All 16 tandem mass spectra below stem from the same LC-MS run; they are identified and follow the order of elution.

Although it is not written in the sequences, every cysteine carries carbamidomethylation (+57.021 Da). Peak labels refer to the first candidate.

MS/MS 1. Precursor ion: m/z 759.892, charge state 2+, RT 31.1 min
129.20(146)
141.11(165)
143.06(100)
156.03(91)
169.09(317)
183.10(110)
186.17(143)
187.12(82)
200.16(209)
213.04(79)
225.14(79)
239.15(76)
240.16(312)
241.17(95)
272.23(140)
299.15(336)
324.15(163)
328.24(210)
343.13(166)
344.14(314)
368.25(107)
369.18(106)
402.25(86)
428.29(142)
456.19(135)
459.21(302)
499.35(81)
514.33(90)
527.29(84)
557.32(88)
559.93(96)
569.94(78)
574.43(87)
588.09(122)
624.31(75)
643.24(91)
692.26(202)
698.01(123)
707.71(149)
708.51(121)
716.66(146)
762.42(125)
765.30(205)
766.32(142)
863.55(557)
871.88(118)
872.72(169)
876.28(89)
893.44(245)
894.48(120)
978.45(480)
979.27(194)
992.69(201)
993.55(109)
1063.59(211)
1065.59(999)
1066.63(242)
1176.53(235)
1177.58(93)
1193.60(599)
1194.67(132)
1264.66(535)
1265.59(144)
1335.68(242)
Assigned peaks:
y(8) 765.30
y(9) 893.44
y(10) 992.69
y(11) 1063.59
y(12) 1176.53
y(13)++ 624.31
b(3) 272.23
b(4) 343.13
b(5) 456.19
b(6) 527.29
a(2) 129.20
a(5) 428.29
a(6) 499.35
y(9) 13C 894.48
y(10) 13C 993.55
y(12) 13C 1177.58
First choice: GVDALAVQGPNAGGHR
Certainty: probable, 90%
Formula: C63H103N23O21 | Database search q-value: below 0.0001 | Precursor neutral mass: 1517.769 Da | Residues whose order the peaks leave open: G1-D3, G9-R16

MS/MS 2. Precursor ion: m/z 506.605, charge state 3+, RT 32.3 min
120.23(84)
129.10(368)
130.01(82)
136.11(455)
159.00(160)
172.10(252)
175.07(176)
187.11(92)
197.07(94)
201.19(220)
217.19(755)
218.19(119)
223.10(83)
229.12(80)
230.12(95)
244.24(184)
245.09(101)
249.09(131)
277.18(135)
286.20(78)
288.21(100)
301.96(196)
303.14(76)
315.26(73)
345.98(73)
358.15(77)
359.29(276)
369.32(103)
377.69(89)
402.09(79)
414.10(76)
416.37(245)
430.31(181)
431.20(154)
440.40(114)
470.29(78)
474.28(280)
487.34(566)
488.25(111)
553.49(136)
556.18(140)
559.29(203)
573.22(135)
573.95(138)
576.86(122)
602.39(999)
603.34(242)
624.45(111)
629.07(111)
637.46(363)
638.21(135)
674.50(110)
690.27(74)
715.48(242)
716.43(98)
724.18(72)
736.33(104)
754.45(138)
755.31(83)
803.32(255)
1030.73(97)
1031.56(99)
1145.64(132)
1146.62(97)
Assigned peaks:
y(3) 416.37
y(4) 487.34
y(4)++ 244.24
y(5) 602.39
y(6) 715.48
y(6)++ 358.15
y(9) 1030.73
y(10) 1145.64
y(10)++ 573.22
y(11)++ 637.46
b(3)++ 187.11
b(7) 803.32
b(7)++ 402.09
b(9) 1031.56
y(1)-H2O 129.10
y(2)-NH3 286.20
a(2) 217.19
y(6) 13C 716.43
y(10) 13C 1146.62
First choice: MIKDDAEIDALRK
Certainty: confident, 99%
Formula: C64H112N18O22S | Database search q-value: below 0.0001 | Protein: Dipeptidase pepE (pepE, I7GCC9) | Protein's organism: Mycolicibacterium smegmatis | Precursor neutral mass: 1516.793 Da | Residues whose order the peaks leave open: M1-I2, D5-E7, L11-K13

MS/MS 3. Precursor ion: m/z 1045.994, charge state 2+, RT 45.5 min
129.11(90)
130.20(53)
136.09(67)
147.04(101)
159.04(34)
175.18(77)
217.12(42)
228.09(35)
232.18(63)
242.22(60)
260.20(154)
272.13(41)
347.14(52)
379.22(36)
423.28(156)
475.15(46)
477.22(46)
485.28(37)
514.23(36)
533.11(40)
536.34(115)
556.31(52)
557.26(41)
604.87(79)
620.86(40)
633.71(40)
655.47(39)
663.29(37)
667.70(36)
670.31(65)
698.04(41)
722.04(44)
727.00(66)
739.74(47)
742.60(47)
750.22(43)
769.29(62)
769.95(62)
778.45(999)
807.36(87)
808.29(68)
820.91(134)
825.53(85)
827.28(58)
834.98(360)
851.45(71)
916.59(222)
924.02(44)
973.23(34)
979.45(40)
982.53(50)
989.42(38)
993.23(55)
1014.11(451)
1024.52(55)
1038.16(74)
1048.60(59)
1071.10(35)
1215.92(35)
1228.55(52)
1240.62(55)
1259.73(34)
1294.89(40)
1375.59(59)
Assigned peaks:
y(1) 147.04
y(2) 260.20
y(3) 423.28
y(4) 536.34
y(7) 851.45
b(2) 217.12
b(4) 485.28
b(5) 556.31
b(6) 670.31
b(11) 1240.62
b(14)++ 778.45
b(15)++ 834.98
b(16)++ 916.59
y(1)-H2O 129.11
y(2)-H2O 242.22
Imm-Y 136.09
First choice: SEMHANRPDSDSLDIYLK
Certainty: confident, 99%
Formula: C88H139N25O32S | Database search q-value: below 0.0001 | Protein: Geranylgeranyl reductase (MSMEI_0998, I7G7T9) | Protein's organism: Mycolicibacterium smegmatis | Precursor neutral mass: 2089.973 Da | Residues whose order the peaks leave open: S1-E2, M3-H4, R7-D11, S12-D14

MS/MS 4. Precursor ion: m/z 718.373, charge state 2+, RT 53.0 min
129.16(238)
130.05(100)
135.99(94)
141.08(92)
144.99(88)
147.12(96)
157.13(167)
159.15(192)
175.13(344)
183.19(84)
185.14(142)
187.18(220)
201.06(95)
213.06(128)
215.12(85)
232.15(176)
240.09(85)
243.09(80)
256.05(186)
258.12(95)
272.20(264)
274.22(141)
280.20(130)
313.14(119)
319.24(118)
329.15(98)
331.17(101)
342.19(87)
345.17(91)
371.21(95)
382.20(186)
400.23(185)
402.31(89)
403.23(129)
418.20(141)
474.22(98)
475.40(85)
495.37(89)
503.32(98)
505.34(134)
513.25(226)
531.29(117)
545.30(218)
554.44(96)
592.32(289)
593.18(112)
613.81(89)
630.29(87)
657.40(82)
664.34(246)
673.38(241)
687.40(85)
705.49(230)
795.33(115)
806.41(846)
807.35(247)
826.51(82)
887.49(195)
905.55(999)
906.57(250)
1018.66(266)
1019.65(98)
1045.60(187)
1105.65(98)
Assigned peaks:
y(2) 232.15
y(3) 319.24
y(5) 505.34
y(6) 592.32
y(7) 705.49
y(8) 806.41
y(9) 905.55
y(10) 1018.66
y(11) 1105.65
b(3) 274.22
b(4) 331.17
b(6) 531.29
b(7) 630.29
y(1)-H2O 157.13
y(2)-NH3 215.12
y(7)-H2O 687.40
y(9)-H2O 887.49
b(2)-H2O 185.14
b(3)-H2O 256.05
b(4)-H2O 313.14
b(6)-H2O 513.25
b(9)-H2O 826.51
a(6) 503.32
y(1) or a(2) 175.13
y(4)-H2O or b(5)-H2O 400.23
b(5) or y(4) 418.20
y(6) 13C 593.18
y(8) 13C 807.35
y(9) 13C 906.57
y(10) 13C 1019.65
First choice: SDAGSIVTISSVSGR
Certainty: confident, 99%
Formula: C58H102N18O24 | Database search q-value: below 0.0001 | Protein: Short-chain dehydrogenase/reductase SDR (MSMEI_4279, I7FH69) | Protein's organism: Mycolicibacterium smegmatis | Precursor neutral mass: 1434.731 Da | Residues whose order the peaks leave open: S1-A3, S11-V12, G14-R15

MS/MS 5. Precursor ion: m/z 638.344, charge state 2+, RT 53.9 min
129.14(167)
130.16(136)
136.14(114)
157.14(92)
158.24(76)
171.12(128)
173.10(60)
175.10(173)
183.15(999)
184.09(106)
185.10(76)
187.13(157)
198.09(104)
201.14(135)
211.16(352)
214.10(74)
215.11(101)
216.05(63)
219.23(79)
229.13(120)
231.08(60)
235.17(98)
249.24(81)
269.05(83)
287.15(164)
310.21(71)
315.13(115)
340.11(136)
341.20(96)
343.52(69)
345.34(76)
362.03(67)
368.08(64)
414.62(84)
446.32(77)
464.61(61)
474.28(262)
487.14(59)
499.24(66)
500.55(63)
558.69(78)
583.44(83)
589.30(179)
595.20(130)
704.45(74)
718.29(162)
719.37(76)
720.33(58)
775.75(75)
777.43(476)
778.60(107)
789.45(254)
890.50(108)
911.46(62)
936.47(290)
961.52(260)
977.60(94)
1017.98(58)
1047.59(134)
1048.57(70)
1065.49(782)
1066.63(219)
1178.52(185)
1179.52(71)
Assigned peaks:
y(1) 175.10
y(8) 777.43
y(9) 890.50
y(10) 961.52
b(4) 315.13
b(6) 499.24
y(1)-H2O 157.14
y(2)-NH3 229.13
b(3)-H2O 198.09
b(5)-H2O 368.08
a(4) 287.15
y(8) 13C 778.60
First choice: GSAVALGAAAFNAR
Certainty: probable, 90%
Formula: C55H90N18O17 | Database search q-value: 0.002 | Protein: ThiF family protein (MSMEG_2198, A0QUG4) | Protein's organism: Mycolicibacterium smegmatis | Precursor neutral mass: 1274.673 Da | Residues whose order the peaks leave open: G1-V4, G7-A13

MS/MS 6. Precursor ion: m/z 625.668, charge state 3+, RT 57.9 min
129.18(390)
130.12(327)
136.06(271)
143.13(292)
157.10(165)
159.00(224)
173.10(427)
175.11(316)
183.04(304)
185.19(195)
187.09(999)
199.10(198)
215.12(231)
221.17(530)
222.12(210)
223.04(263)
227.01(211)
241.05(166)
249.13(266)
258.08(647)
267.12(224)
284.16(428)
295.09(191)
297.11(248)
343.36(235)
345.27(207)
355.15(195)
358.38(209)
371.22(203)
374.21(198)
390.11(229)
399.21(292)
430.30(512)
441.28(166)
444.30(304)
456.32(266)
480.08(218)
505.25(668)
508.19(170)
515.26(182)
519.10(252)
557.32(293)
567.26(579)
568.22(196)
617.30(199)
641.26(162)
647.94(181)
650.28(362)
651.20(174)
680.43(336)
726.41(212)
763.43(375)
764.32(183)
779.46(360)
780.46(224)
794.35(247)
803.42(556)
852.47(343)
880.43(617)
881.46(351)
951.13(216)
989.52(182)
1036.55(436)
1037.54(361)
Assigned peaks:
y(1) 175.11
y(3)++ 187.09
y(4) 430.30
y(5) 567.26
y(5)++ 284.16
y(6) 680.43
y(7) 779.46
y(10) 1036.55
y(10)++ 519.10
b(2) 267.12
b(7) 726.41
y(1)-H2O 157.10
b(2)-H2O 249.13
y(5) 13C 568.22
y(7) 13C 780.46
y(10) 13C 1037.54
First choice: EHAM(ox)GAILSGIVLHGPTR
Certainty: confident, 99%
Formula: C81H135N25O24S | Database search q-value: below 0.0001 | Protein: Transketolase (tkt, A0QWY0) | Protein's organism: Mycolicibacterium smegmatis | Precursor neutral mass: 1873.982 Da | Residues whose order the peaks leave open: E1-H2, A3-I7, S9-I11, P16-T17

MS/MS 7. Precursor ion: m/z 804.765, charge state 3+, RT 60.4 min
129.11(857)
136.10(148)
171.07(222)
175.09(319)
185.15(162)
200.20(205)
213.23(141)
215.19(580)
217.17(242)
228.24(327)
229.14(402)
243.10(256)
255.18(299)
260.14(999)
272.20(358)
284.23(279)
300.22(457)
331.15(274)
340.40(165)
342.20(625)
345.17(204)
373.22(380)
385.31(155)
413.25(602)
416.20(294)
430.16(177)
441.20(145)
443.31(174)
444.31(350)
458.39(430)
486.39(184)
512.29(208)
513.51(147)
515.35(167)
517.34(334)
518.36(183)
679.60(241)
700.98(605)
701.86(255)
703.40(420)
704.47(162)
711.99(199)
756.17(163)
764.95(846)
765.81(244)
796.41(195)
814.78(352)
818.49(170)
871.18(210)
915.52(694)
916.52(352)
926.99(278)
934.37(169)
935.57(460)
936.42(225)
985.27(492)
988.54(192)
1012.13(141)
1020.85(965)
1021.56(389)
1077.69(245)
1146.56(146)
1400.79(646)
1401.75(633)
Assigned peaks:
y(1) 175.09
y(4) 517.34
y(6) 703.40
y(7) 818.49
y(8) 915.52
y(8)++ 458.39
y(13) 1400.79
y(13)++ 700.98
y(14)++ 764.95
y(15)++ 814.78
y(16)++ 871.18
y(17)++ 935.57
y(18)++ 985.27
y(19)++ 1020.85
b(2) 129.11
b(3) 260.14
b(4) 373.22
b(5) 444.31
a(6) 515.35
y(11)+++ or a(5) 416.20
y(14)-H2O++ or y(21)-H2O+++ 756.17
y(17)-NH3++ or y(17)-H2O++ 926.99
y(6) 13C 704.47
y(8) 13C 916.52
y(13) 13C 1401.75
First choice: GAMIAVELVKPGTTEPDADLTKR
Certainty: confident, 99%
Formula: C104H178N28O35S | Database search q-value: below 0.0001 | Protein: 4-aminobutyrate aminotransferase (gabT, I7FWM6) | Protein's organism: Mycolicibacterium smegmatis | Precursor neutral mass: 2411.273 Da | Residues whose order the peaks leave open: G1-A2, P11-E15, A18-D19, L20-K22

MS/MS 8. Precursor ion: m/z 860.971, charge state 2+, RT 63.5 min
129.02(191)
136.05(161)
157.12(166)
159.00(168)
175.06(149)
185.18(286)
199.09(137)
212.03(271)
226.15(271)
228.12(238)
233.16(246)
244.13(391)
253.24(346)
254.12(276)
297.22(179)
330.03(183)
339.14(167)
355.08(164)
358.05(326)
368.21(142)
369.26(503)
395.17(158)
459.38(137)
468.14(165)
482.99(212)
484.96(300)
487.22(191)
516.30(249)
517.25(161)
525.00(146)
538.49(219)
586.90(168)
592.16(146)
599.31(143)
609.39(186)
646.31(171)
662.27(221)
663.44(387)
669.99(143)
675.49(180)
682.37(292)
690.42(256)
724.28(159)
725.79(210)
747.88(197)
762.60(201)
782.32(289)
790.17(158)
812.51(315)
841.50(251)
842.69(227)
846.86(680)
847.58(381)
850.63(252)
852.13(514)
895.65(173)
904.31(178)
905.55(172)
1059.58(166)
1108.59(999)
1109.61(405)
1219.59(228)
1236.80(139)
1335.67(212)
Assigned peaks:
y(1) 175.06
y(5) 487.22
y(9) 841.50
y(12) 1108.59
y(13) 1236.80
y(14) 1335.67
b(2) 228.12
y(1)-H2O 157.12
y(6)-NH3 599.31
y(13)-NH3 1219.59
b(3)-H2O 297.22
b(4)-H2O 368.21
b(4)-NH3 369.26
b(5)-NH3 468.14
a(7) 682.37
prec-H2O++ 852.13
y(12) 13C 1109.61
First choice: NLSAVQPVAGPAELAAGR
Certainty: probable, 90%
Formula: C74H125N23O24 | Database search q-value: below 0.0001 | Precursor neutral mass: 1719.927 Da | Residues whose order the peaks leave open: N1-L2, S3-A4, P7-A9, G10-E13, L14-G17

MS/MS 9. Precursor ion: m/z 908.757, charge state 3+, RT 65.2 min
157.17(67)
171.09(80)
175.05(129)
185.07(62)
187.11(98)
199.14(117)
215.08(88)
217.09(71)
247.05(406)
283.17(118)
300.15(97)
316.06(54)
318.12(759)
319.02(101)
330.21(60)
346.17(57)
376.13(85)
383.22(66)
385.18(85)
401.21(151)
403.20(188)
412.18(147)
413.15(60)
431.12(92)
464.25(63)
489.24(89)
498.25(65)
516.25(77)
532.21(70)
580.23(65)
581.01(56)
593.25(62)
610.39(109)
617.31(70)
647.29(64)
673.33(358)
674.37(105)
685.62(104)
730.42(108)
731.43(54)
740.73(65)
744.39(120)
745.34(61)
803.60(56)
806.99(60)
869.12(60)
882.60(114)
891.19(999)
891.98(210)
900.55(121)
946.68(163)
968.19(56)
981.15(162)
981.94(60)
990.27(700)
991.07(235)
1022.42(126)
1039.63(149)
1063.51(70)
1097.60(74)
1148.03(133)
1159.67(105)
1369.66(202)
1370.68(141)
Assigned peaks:
y(1) 175.05
y(6) 673.33
y(7) 744.39
y(9) 1022.42
y(10) 1159.67
y(10)++ 580.23
y(12) 1369.66
y(12)++ 685.62
y(14)++ 806.99
y(16)++ 891.19
y(18)++ 990.27
y(19)++ 1039.63
y(21)++ 1148.03
b(2) 247.05
b(3) 318.12
b(4) 431.12
b(5) 532.21
b(6) 647.29
y(1)-H2O 157.17
y(18)-H2O++ 981.15
b(3)-H2O 300.15
b(17)-H2O++ 900.55
a(4) 403.20
y(6) 13C 674.37
y(7) 13C 745.34
y(12) 13C 1370.68
First choice: MDAITDVPTPANEPIHDYAPGSQER
Certainty: confident, 99%
Formula: C116H178N32O42S | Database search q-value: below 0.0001 | Protein: L-glutamate gamma-semialdehyde dehydrogenase (rocA, I7GET1) | Protein's organism: Mycolicibacterium smegmatis | Precursor neutral mass: 2723.249 Da | Residues whose order the peaks leave open: M1-D2, P8-T9, P10-A11, N12-E13, P14-I15, D17-Y18, P20-E24

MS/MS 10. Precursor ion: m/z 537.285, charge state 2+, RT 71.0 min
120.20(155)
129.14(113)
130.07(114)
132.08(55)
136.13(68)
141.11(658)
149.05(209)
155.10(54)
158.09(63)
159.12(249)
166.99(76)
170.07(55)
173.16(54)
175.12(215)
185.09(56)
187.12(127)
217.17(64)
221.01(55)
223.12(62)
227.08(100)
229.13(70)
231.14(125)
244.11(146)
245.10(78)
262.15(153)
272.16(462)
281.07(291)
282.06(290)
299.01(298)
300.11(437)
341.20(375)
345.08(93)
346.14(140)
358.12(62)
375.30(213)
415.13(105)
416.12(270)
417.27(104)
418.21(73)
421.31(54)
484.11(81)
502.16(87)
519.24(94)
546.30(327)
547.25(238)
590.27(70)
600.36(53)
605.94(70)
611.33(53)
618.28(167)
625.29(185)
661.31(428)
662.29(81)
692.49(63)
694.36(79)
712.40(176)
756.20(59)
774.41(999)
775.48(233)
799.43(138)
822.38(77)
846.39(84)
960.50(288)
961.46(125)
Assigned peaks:
y(1) 175.12
y(3) 417.27
y(4) 546.30
y(5) 661.31
y(6) 774.41
y(7) 960.50
b(2) 300.11
y(1)-NH3 158.09
a(2) 272.16
Imm-W 159.12
y(5) 13C 662.29
y(6) 13C 775.48
y(7) 13C 961.46
First choice: IWLDEIER
Certainty: confident, 99%
Formula: C49H76N12O15 | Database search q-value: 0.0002 | Protein: Glutamine-dependent NAD(+) synthetase (nadE, I7GDU2) | Protein's organism: Mycolicibacterium smegmatis | Precursor neutral mass: 1072.555 Da | Residues whose order the peaks leave open: I6-E7

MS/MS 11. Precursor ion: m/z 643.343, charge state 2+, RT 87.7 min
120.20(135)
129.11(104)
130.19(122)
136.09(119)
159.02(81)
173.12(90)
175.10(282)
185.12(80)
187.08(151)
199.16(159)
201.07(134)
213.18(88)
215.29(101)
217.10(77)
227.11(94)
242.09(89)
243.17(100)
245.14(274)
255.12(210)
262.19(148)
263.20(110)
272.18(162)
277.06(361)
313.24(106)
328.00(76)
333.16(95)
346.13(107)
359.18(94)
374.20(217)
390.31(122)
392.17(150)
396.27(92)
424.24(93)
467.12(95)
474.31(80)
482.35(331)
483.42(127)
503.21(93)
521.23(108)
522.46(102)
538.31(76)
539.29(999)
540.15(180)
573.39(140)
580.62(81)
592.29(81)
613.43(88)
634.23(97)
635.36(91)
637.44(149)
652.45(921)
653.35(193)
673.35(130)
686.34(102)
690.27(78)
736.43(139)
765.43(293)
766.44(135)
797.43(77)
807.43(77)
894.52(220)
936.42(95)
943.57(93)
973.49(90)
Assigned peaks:
y(1) 175.10
y(2) 272.18
y(4) 482.35
y(5) 539.29
y(6) 652.45
y(7) 765.43
y(8) 894.52
b(2) 245.14
b(3) 392.17
b(4) 521.23
b(5) 634.23
y(2)-NH3 255.12
b(2)-H2O 227.11
b(3)-H2O 374.20
b(4)-H2O 503.21
a(2) 217.10
Imm-F 120.20
y(4) 13C 483.42
y(5) 13C 540.15
y(6) 13C 653.35
y(7) 13C 766.44
First choice: EDFEILGPLPR
Certainty: confident, 99%
Formula: C59H92N14O18 | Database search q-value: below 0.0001 | Protein: Alanine--tRNA ligase (alaS, A0QWQ4) | Protein's organism: Mycolicibacterium smegmatis | Precursor neutral mass: 1284.671 Da | Residues whose order the peaks leave open: E1-D2, P8-L9

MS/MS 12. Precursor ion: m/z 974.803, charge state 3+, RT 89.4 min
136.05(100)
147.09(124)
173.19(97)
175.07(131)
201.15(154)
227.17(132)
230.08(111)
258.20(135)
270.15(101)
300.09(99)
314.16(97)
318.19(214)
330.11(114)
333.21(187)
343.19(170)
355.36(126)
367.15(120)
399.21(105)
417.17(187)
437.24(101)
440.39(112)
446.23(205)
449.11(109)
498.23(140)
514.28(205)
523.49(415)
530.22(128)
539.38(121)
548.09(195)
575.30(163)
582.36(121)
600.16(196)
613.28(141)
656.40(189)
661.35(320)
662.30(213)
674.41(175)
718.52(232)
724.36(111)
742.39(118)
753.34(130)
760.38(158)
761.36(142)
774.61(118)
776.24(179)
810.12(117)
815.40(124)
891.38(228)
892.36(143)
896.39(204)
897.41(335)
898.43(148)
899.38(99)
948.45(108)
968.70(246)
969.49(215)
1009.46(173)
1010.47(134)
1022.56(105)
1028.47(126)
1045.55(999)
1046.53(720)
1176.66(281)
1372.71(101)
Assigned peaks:
y(1) 147.09
y(3) 333.21
y(4) 446.23
y(8) 891.38
y(9) 948.45
y(10) 1045.55
y(10)++ 523.49
y(11) 1176.66
y(18)++ 968.70
b(3) 318.19
b(4) 417.17
b(6) 575.30
b(7) 674.41
y(10)-NH3 1028.47
b(3)-H2O 300.09
b(4)-H2O 399.21
b(7)-H2O 656.40
b(16)-H2O++ 815.40
a(2) 175.07
y(7) or y(14)++ 776.24
y(8) 13C 892.36
y(10) 13C 1046.53
First choice: TTDVTGVVTLPEGTEM(ox)VMPGDNTDISVK
Certainty: probable, 90%
Alternatives: TTDVTGVVTLPEGTEMVM(ox)PGDNTDISVK - unlikely, 5%
Same sequence; the site is what is uncertain.
Formula: C122H204N30O48S2 | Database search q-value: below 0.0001 | Protein: Elongation factor Tu (tuf, A0QS98) | Protein's organism: Mycolicibacterium smegmatis | Precursor neutral mass: 2921.387 Da | Residues whose order the peaks leave open: T1-D3, T5-G6, V8-L10, P11-V17, D21-D24, S26-V27

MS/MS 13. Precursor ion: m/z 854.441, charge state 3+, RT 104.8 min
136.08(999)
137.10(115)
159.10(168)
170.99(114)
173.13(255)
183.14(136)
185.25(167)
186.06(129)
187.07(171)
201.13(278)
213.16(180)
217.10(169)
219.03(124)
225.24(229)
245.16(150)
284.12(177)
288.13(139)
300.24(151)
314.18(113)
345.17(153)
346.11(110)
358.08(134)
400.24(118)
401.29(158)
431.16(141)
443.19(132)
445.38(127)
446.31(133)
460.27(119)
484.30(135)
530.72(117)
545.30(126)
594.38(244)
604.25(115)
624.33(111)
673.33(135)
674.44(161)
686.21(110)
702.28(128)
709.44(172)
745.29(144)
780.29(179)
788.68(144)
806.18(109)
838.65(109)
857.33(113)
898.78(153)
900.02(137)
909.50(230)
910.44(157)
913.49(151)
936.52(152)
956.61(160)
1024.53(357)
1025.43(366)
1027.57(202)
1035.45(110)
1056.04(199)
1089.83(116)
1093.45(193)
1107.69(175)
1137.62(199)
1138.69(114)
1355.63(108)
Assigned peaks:
y(2) 288.13
y(3) 345.17
y(4) 446.31
y(5) 545.30
y(6) 673.33
y(10) 1107.69
y(14)++ 745.29
b(2) 201.13
b(4) 401.29
b(13) 1355.63
b(22)++ 1137.62
b(2)-H2O 183.14
b(3)-H2O 284.12
a(2) or y(3)++ 173.13
y(17)++ or b(17)++ 909.50
Imm-Y 136.08
First choice: TVTVDDLTIDPANVAEYAQVTGLR
Certainty: probable, 90%
Formula: C111H181N29O40 | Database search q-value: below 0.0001 | Protein: MaoC-like dehydratase (MSMEI_0364, I7F5F7) | Protein's organism: Mycolicibacterium smegmatis | Precursor neutral mass: 2560.301 Da | Residues whose order the peaks leave open: T1-V2, T3-V4, D5-D10, P11-N13, A15-A18, L23-R24

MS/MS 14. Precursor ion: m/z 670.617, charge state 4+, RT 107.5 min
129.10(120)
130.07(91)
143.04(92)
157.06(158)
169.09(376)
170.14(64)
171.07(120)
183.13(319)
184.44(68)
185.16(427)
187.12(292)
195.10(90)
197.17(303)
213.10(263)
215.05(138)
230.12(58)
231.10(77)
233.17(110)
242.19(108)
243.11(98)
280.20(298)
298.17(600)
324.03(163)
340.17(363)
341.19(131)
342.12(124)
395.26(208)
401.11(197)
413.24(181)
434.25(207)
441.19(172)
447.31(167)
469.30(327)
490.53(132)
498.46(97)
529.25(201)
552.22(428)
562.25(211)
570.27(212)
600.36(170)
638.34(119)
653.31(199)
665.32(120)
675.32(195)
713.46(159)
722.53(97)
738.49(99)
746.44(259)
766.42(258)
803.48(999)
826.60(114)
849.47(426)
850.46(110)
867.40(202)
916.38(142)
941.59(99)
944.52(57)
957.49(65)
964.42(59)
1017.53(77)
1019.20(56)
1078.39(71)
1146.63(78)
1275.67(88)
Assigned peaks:
y(3) 401.11
y(4) 529.25
y(5) 600.36
y(6) 713.46
y(7) 826.60
y(8) 941.59
y(20)+++ 746.44
b(2) 213.10
y(1)-H2O 157.06
b(2)-H2O 195.10
a(2) 185.16
First choice: IVDDLAKIEAEIADLEDILAKPER
Certainty: probable, 90%
Formula: C118H199N29O41 | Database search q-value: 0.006 | Protein: DNA gyrase subunit A (gyrA, P48354) | Protein's organism: Mycolicibacterium smegmatis | Precursor neutral mass: 2678.439 Da | Residues whose order the peaks leave open: I1-V2, L5-E16, P22-R24

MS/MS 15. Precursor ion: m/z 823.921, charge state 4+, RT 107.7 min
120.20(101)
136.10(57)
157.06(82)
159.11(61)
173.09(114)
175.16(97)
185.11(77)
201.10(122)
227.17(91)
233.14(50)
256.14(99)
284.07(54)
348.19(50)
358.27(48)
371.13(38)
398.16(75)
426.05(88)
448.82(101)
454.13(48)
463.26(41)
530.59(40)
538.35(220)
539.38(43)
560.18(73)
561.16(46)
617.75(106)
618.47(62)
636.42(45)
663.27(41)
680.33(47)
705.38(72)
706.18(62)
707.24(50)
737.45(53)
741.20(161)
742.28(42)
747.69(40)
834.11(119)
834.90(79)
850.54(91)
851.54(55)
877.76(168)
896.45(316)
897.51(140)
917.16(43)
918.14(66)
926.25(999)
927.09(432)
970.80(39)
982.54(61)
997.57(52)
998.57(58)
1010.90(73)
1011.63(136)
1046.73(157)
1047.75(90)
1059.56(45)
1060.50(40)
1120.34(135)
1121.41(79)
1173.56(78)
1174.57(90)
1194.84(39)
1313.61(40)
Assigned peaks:
y(1) 175.16
y(4) 538.35
y(14)++ 834.11
y(15)++ 877.76
y(16)++ 926.25
y(16)+++ 617.75
y(19)++ 1046.73
y(20)++ 1120.34
b(2) 201.10
b(3) 348.19
y(1)-H2O 157.06
y(5)-NH3 636.42
a(2) 173.09
a(10) 1173.56
y(13)++ or y(20)-H2O+++ 741.20
Imm-F 120.20
Imm-W 159.11
y(4) 13C 539.38
First choice: SLFPEMSDFFAGLPSWASIRPVFGDHIIR
Certainty: probable, 90%
Formula: C155H226N38O40S | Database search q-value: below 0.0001 | Protein: Heat shock protein hspX (hspX, I7FFV0) | Protein's organism: Mycolicibacterium smegmatis | Precursor neutral mass: 3291.655 Da | Residues whose order the peaks leave open: S1-L2, P4-F9, A11-L13, W16-D25, H26-I28

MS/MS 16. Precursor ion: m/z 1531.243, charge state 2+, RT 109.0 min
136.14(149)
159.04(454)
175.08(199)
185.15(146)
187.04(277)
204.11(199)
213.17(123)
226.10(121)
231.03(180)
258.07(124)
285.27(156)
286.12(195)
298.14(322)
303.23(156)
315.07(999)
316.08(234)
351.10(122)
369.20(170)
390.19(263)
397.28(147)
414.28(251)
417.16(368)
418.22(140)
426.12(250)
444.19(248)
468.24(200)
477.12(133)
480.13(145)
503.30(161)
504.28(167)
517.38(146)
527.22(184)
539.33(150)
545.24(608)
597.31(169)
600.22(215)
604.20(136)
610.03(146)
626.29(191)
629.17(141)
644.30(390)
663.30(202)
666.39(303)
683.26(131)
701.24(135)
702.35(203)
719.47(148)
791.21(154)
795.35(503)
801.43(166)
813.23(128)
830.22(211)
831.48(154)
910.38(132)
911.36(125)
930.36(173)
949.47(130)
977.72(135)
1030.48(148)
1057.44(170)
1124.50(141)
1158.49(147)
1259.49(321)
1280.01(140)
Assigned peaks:
y(1) 175.08
y(3) 303.23
y(4) 390.19
y(5) 503.30
y(6) 666.39
y(7) 795.35
y(8) 910.38
y(9) 1057.44
y(10) 1158.49
y(11) 1259.49
b(2) 231.03
b(3) 417.16
b(4) 545.24
b(5) 644.30
b(6) 701.24
b(7) 830.22
b(9) 1030.48
y(3)-NH3 286.12
b(2)-H2O 213.17
b(4)-H2O 527.22
b(5)-H2O 626.29
b(6)-H2O 683.26
b(7)-NH3 813.23
Imm-Y 136.14
Imm-W 159.04
b(3) 13C 418.22
First choice: TEWQVGEVTYPAGSLLATTFDEYLSGAR
Certainty: confident, 99%
Formula: C138H205N33O46 | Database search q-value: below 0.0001 | Protein: Prolyl oligopeptidase family protein (MSMEG_0899, A0QQW4) | Protein's organism: Mycolicibacterium smegmatis | Precursor neutral mass: 3060.471 Da | Residues whose order the peaks leave open: T1-E2, V8-T9, Y10-A17, G26-A27

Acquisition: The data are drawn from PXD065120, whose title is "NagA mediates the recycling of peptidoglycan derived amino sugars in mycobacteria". The sample analysed here came from Mycolicibacterium smegmatis. Sample conditions: material: whole cells; medium: Middlebrook 7H9; time: mid-exponential phase (OD600 0.8); genotype: nagA deletion mutant. Digest: trypsin. Measured on Orbitrap Fusion. The fragment scans are low resolution (about ±0.5 m/z).